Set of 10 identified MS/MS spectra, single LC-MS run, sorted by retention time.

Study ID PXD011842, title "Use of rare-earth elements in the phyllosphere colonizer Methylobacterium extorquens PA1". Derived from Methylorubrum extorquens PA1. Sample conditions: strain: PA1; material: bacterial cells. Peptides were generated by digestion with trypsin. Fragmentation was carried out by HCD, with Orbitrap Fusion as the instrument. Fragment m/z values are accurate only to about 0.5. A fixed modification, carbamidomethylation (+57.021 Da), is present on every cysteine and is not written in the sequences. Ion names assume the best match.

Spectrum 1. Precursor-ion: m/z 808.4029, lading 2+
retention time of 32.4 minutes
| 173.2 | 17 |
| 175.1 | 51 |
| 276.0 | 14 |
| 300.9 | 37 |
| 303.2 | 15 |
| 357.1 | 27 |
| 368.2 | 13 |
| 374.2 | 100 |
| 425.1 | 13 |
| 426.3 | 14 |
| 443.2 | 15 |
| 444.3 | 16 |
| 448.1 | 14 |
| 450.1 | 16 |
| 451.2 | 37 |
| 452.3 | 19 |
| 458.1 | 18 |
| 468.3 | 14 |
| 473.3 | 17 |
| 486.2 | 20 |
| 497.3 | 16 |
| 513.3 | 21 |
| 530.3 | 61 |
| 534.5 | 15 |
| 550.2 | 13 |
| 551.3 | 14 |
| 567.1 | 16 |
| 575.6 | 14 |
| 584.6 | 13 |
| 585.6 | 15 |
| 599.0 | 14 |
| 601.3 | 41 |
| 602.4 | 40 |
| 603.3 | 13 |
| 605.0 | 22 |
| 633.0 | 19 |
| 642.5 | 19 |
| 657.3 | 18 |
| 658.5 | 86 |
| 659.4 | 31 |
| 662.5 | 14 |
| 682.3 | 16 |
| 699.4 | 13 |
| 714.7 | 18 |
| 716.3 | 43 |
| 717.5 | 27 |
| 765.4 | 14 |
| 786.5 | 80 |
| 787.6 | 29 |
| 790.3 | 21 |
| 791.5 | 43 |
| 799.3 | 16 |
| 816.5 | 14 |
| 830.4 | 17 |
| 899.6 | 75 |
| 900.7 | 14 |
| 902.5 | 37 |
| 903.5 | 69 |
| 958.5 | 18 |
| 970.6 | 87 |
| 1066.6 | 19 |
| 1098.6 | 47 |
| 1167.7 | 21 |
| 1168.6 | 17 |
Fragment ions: {"175.1": "y_1", "303.2": "y_2", "374.2": "y_3", "473.3": "y_4", "530.3": "y_5", "658.5": "y_6", "786.5": "y_7", "899.6": "y_8", "970.6": "y_9", "1098.6": "y_10", "642.5": "y_12²⁺", "714.7": "y_14²⁺", "276.0": "b_3", "830.4": "b_9", "958.5": "b_10", "357.1": "y_3-NH3", "513.3": "y_5-NH3", "699.4": "b_8-H2O", "799.3": "precursor-H2O²⁺", "659.4": "y_6 M+1", "787.6": "y_7 M+1", "900.7": "y_8 M+1"}
Suggested sequence: GMSGGQQALQQGVAQR 99%
Share of listed intensity explained: 49%; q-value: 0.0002

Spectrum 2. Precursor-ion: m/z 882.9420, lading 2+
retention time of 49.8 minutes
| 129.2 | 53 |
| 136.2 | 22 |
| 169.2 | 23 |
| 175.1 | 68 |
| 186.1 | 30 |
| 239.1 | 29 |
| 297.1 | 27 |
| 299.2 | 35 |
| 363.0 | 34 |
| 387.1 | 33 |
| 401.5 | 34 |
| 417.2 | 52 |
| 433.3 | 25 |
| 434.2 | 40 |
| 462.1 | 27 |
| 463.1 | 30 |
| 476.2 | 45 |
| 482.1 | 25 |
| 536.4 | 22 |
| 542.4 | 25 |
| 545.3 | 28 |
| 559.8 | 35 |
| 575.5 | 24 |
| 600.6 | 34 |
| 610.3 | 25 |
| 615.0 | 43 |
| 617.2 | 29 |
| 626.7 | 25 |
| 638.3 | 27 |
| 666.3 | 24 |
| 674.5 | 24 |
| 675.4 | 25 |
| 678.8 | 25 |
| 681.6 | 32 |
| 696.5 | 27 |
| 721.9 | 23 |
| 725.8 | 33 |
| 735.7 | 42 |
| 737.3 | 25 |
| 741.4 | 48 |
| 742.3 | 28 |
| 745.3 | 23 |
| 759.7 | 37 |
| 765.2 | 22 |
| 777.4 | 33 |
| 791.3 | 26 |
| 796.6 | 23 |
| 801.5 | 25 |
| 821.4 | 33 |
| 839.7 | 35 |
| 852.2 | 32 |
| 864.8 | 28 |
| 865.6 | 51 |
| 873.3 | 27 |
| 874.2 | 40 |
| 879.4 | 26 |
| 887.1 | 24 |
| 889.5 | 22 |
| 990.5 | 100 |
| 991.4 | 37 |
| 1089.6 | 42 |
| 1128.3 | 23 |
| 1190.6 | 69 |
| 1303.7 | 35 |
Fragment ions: {"175.1": "y_1", "387.1": "y_3", "617.2": "y_5", "674.5": "y_6", "889.5": "y_8", "990.5": "y_9", "1089.6": "y_10", "545.3": "y_10²⁺", "1190.6": "y_11", "1303.7": "y_12", "299.2": "b_4", "462.1": "b_5", "536.4": "y_10-H2O²⁺", "434.2": "a_5", "874.2": "precursor-H2O²⁺", "136.2": "imm. Y", "991.4": "y_9 M+1"}
Suggested sequence: VAAGYLTVTNTGTEPDR 99%
Share of listed intensity explained: 32%; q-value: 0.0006

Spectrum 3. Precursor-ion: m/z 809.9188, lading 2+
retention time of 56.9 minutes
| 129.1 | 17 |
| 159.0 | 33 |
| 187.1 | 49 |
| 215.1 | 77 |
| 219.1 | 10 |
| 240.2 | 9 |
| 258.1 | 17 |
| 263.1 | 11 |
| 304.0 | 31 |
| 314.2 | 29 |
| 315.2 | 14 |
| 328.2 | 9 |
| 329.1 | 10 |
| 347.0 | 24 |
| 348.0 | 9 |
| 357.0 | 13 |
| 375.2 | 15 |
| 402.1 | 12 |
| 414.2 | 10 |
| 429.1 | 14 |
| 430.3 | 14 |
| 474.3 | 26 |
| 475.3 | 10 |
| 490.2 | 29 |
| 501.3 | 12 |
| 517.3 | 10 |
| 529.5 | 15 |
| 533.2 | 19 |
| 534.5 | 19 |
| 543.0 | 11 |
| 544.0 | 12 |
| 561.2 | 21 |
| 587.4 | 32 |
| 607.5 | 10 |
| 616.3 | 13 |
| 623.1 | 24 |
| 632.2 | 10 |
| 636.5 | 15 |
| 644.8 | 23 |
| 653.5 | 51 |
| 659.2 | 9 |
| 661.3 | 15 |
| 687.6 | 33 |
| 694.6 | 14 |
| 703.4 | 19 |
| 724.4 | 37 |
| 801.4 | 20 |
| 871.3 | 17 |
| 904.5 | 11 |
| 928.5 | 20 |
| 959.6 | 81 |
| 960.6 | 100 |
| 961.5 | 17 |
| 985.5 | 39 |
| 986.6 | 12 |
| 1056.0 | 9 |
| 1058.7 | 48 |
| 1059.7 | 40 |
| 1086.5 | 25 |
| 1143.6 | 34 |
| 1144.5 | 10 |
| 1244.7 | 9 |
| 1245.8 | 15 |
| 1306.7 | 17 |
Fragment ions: {"474.3": "y_4", "587.4": "y_5", "959.6": "y_9", "1058.7": "y_10", "1244.7": "y_11", "623.1": "y_11²⁺", "304.0": "b_3", "375.2": "b_4", "561.2": "b_5", "129.1": "y_1-H2O", "219.1": "a_2", "533.2": "a_5", "159.0": "imm. W", "475.3": "y_4 M+1", "1059.7": "y_10 M+1"}
Suggested sequence: MDGAWVGSIDIAQKK 90%
Share of listed intensity explained: 29%; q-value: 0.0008

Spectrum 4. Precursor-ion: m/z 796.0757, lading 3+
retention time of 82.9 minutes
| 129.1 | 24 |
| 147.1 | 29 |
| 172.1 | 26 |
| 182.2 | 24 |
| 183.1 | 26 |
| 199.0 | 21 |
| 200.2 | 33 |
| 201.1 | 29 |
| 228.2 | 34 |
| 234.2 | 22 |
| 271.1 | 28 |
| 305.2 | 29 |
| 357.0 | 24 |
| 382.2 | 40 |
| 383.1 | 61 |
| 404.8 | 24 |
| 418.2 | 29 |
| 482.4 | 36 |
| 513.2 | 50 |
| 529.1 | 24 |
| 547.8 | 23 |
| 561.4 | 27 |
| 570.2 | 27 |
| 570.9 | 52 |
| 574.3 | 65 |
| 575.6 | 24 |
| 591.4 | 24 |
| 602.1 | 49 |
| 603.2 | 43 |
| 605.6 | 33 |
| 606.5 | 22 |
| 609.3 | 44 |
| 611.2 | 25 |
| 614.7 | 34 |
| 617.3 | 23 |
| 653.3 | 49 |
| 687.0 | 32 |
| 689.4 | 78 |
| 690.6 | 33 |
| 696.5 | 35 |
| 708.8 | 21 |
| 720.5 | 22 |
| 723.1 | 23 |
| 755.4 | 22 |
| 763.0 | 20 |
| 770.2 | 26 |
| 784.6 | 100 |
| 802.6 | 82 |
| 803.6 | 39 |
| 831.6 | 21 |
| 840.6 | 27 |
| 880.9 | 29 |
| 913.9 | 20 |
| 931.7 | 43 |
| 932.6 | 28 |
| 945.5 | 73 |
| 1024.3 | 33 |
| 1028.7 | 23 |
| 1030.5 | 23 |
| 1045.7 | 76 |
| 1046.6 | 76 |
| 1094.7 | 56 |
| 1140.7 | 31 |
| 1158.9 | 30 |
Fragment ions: {"147.1": "y_1", "234.2": "y_2", "305.2": "y_3", "418.2": "y_4", "574.3": "y_6", "689.4": "y_7", "802.6": "y_8", "931.7": "y_9", "1045.7": "y_10", "880.9": "y_17²⁺", "200.2": "b_2", "271.1": "b_3", "755.4": "b_7", "129.1": "y_1-H2O", "1028.7": "y_10-NH3", "182.2": "b_2-H2O", "183.1": "b_2-NH3", "840.6": "b_16-H2O²⁺", "690.6": "y_7 M+1", "803.6": "y_8 M+1", "932.6": "y_9 M+1"}
Suggested sequence: QAAEVQKATDDAINEIDGVLASK 99%
Share of listed intensity explained: 34%; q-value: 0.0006

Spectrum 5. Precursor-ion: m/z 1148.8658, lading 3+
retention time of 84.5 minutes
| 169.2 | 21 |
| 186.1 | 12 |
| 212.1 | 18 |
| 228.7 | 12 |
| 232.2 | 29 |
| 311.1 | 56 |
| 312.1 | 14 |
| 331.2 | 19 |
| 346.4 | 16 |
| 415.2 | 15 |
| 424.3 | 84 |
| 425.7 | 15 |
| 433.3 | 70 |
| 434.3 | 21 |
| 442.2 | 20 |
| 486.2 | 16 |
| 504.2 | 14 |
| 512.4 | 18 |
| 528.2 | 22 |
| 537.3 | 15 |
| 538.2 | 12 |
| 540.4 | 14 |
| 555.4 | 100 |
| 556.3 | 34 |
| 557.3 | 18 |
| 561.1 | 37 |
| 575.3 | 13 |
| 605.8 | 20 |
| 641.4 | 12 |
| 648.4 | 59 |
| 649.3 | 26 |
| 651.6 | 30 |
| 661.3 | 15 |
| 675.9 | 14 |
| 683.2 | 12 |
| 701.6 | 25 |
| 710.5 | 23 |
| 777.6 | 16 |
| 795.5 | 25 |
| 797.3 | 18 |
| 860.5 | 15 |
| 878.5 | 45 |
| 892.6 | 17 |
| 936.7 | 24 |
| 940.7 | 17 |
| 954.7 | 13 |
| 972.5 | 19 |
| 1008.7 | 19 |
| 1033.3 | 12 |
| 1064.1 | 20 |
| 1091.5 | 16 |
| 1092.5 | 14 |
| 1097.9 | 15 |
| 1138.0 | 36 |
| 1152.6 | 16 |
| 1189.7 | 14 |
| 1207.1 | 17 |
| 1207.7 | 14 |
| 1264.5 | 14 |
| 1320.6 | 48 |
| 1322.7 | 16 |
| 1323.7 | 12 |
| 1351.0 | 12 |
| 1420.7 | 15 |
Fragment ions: {"232.2": "y_2", "346.4": "y_3", "433.3": "y_4", "504.2": "y_5", "648.4": "y_7", "878.5": "y_9", "1091.5": "y_12", "1320.6": "y_15", "710.5": "y_16²⁺", "311.1": "b_3", "424.3": "b_4", "555.4": "b_5", "936.7": "b_9", "169.2": "a_2", "434.3": "y_4 M+1", "556.3": "b_5 M+1", "649.3": "y_7 M+1"}
Suggested sequence: PVNLMPVNAADSASLTDESIVGGDGGVDDSGASNGR 90%
Share of listed intensity explained: 46%; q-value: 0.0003

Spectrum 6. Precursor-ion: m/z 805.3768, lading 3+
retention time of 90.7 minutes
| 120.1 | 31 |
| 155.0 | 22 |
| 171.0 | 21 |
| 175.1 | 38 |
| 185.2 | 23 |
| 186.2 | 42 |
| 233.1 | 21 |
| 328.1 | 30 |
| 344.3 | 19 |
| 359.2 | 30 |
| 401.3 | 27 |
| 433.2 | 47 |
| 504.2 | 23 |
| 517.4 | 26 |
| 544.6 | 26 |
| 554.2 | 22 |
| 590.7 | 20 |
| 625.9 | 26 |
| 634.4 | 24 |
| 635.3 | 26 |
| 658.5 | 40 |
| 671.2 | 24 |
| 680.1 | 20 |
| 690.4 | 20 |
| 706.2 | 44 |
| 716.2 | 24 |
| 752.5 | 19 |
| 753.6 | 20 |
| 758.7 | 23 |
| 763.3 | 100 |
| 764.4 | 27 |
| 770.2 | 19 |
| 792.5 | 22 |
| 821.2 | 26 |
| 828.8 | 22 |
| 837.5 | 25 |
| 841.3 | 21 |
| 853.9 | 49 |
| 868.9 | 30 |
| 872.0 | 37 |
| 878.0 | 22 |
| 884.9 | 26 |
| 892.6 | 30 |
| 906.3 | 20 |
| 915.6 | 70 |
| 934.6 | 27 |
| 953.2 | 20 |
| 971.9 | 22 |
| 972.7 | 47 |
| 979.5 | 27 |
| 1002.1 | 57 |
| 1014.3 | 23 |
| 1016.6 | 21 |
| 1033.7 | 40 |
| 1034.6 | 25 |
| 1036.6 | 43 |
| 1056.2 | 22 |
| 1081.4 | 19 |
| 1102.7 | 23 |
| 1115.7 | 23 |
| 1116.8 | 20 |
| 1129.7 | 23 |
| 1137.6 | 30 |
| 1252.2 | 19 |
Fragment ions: {"175.1": "y_1", "433.2": "y_3", "504.2": "y_4", "635.3": "y_5", "706.2": "y_6", "763.3": "y_7", "892.6": "y_8", "979.5": "y_9", "1036.6": "y_10", "1137.6": "y_11", "934.6": "b_8", "1033.7": "b_9", "1056.2": "b_20²⁺", "1016.6": "b_9-NH3", "1129.7": "b_10-NH3", "120.1": "imm. F", "764.4": "y_7 M+1", "1034.6": "b_9 M+1"}
Suggested sequence: LQGTNCFLVLMTGSEGAMAEER 99%
Share of listed intensity explained: 34%; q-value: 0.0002

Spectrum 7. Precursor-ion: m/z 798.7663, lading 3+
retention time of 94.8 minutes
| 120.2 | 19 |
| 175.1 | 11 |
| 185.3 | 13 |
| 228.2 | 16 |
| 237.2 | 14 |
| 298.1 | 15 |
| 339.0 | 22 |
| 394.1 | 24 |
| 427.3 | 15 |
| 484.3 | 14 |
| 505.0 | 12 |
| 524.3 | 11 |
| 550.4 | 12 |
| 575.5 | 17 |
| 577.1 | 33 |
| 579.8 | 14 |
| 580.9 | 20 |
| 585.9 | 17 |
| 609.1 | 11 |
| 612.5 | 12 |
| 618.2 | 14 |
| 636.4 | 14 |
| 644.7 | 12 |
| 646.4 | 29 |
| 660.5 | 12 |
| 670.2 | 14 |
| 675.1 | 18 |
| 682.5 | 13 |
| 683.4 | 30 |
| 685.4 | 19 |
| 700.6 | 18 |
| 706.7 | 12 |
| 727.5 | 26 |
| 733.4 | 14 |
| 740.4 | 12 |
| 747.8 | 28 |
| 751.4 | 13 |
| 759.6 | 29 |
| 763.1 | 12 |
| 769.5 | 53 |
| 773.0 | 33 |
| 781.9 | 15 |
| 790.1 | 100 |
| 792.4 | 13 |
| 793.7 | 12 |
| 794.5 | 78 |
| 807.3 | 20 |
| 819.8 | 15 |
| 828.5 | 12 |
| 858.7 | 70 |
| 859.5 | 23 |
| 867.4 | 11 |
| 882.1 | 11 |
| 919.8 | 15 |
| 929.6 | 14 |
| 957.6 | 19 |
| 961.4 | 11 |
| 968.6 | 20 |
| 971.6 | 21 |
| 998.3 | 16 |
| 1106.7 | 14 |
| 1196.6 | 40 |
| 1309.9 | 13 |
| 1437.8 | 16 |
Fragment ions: {"175.1": "y_1", "575.5": "y_5", "646.4": "y_6", "759.6": "y_7", "858.7": "y_8", "957.6": "y_9", "683.4": "b_7", "867.4": "b_9", "968.6": "b_10", "1196.6": "b_12", "1309.9": "b_13", "1437.8": "b_14", "859.5": "y_8 M+1"}
Suggested sequence: [Gln->pyro-Glu]-QGVAMGRPSTIDLQVVIAEGTLR 99%
Share of listed intensity explained: 25%; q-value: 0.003

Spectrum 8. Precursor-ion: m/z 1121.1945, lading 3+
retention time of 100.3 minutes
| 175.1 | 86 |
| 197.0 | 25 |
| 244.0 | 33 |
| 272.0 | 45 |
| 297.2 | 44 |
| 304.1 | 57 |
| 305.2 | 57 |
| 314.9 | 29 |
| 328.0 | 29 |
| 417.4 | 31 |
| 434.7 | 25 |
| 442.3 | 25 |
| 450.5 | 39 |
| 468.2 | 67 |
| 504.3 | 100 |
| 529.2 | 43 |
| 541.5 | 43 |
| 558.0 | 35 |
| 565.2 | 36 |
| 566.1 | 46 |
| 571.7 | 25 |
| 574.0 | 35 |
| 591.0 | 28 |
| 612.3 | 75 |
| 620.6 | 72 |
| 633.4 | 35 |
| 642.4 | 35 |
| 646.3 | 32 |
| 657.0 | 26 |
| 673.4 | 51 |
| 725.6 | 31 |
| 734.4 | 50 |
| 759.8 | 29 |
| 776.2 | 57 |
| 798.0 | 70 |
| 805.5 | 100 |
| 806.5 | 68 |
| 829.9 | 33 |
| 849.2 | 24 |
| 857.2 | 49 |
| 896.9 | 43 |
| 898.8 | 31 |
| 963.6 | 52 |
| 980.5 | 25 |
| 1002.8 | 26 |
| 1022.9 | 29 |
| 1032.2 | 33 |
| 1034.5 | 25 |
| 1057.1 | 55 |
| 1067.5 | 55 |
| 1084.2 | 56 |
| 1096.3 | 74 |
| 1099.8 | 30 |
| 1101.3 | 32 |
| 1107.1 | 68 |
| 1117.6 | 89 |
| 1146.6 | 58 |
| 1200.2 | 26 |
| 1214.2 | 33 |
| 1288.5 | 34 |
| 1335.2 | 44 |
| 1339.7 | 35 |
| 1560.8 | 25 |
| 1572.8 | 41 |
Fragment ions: {"175.1": "y_1", "304.1": "y_2", "504.3": "y_4", "633.4": "y_5", "734.4": "y_6", "805.5": "y_7", "963.6": "y_9", "468.2": "b_5", "1107.1": "b_21²⁺", "1200.2": "b_22²⁺"}
Suggested sequence: LAPSVTWANEAVLEAQCADGEWSAATETVER 90%
Share of listed intensity explained: 23%; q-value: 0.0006

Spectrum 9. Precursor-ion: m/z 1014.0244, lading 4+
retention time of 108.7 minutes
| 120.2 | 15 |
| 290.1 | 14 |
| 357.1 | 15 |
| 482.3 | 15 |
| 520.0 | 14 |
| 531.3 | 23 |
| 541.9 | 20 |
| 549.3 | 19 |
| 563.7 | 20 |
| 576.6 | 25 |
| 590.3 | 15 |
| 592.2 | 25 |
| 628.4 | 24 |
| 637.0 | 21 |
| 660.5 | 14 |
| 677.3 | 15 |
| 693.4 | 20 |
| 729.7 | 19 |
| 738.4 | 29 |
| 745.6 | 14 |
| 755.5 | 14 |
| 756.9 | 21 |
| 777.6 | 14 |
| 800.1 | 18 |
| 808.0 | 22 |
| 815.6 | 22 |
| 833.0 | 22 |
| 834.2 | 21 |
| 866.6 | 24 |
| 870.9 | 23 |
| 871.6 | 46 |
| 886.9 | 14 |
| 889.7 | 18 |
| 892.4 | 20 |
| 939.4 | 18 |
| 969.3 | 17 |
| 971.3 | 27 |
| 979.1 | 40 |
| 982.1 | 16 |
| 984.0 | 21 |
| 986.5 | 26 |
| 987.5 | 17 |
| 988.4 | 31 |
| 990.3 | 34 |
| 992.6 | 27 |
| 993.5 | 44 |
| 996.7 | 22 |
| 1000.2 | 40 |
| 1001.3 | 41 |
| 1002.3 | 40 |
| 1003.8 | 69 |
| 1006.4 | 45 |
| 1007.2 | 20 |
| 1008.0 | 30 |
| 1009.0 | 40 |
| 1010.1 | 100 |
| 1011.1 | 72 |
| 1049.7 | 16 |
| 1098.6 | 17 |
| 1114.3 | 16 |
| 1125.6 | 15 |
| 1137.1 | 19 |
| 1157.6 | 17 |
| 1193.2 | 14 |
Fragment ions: {"290.1": "y_2", "531.3": "y_4", "660.5": "y_5", "979.1": "y_18²⁺", "637.0": "b_12²⁺", "693.4": "b_13²⁺", "870.9": "b_17²⁺", "1098.6": "b_22²⁺", "1125.6": "b_11 or y_9-NH3"}
Suggested sequence: M[Oxidation]SQAVAHGDLVFLAGQVAADVVGTGVTAQTQQILEQIDR 90%
Share of listed intensity explained: 12%; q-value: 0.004

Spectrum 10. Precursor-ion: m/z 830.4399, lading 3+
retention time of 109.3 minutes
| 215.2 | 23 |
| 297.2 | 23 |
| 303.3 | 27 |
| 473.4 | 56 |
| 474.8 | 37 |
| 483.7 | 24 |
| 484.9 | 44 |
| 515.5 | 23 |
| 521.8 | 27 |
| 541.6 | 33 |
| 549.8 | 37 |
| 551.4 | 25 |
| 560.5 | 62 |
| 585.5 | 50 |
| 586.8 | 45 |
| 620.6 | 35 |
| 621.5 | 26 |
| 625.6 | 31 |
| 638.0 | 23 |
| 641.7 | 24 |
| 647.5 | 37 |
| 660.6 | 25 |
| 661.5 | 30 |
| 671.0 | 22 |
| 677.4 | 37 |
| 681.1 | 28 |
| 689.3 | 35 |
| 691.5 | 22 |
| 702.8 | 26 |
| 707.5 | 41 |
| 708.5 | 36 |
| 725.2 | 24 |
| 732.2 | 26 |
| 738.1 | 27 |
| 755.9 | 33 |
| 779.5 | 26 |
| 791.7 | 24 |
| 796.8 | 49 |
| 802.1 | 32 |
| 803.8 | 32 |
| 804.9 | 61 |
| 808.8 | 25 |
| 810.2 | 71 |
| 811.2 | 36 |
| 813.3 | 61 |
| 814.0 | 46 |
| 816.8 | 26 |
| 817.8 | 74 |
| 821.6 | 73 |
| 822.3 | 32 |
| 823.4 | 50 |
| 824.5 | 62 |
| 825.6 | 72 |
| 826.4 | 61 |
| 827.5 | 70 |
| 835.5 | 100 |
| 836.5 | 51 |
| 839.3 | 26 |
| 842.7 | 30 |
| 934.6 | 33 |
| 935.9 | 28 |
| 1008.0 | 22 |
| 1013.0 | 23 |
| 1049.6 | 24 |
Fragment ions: {"303.3": "y_3", "473.4": "y_5", "560.5": "y_6", "707.5": "y_7", "835.5": "y_9", "934.6": "y_10", "1049.6": "y_11", "625.6": "y_13²⁺", "817.8": "y_17²⁺", "677.4": "b_14²⁺", "215.2": "y_2-NH3", "824.5": "precursor-H2O³⁺", "836.5": "y_9 M+1"}
Suggested sequence: IGQNTLAGTLEAALSDVGAFSGIAGR 90%
Share of listed intensity explained: 25%; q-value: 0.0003